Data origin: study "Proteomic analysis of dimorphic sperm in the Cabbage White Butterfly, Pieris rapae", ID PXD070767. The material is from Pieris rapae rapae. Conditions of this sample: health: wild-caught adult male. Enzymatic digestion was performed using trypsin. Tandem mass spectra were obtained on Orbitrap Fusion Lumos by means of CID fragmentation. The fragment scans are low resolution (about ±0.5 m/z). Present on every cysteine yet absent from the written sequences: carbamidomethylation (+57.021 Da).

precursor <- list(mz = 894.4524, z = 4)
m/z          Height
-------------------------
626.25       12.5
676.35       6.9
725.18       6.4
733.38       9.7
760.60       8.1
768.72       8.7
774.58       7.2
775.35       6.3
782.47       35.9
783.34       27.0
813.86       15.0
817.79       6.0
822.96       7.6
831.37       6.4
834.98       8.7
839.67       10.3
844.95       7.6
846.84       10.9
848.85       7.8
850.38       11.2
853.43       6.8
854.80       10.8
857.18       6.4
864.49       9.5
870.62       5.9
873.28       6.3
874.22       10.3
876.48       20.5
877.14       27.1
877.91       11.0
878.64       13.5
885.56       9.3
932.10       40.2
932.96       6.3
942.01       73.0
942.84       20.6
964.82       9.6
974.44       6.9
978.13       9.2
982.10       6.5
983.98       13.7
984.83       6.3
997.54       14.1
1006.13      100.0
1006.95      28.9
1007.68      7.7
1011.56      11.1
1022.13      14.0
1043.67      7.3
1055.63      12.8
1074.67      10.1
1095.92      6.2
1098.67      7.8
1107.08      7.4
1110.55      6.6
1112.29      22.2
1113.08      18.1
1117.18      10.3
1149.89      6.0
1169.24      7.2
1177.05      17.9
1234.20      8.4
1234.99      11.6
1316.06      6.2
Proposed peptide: DKGLVLGVYYNENVQGEAAILTASAQKYDSETK, probability 0.90
Modifications: none
Chemical formula: C157H248N40O55
Mass error: -0.9 ppm
Intensity explained: 41%
Bond coverage: 10 of 32
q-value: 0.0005
Stretches of unproven order: D1-L6, G7-V8, G16-E17, A18-Q26, K27-K33
Peak labels:
mz,ion
1006.13,y19++
942.01,y18++
932.10,y25+++
782.47,b8+
1177.05,y22++
983.98,y27+++
1055.63,y20++
626.25,b6+
846.84,b15++
733.38,b13++
1234.20,y23++
848.85,y16++
676.35,b12++
853.43,y7-NH3+
870.62,y7+